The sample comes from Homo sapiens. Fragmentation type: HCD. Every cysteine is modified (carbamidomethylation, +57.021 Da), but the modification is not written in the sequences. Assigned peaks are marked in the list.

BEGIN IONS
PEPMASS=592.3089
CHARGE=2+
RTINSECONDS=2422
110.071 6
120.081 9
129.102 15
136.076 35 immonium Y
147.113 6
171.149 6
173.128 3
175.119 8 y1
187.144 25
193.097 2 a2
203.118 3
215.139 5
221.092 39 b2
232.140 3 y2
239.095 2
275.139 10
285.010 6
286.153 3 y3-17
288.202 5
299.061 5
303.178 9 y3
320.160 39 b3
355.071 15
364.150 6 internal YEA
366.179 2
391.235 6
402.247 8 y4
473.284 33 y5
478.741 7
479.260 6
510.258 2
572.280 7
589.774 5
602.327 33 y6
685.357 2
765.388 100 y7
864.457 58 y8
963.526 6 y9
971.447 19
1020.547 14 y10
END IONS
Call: YGVVYEAVAGR (near certain, 99%)
Backbone bonds with an ion: 10 of 10
Source protein: Serine/threonine-protein kinase 35 (STK35, Q8TDR2)
Position in protein: 213-223
Protein's organism: Homo sapiens
Observed mass: 1182.603 Da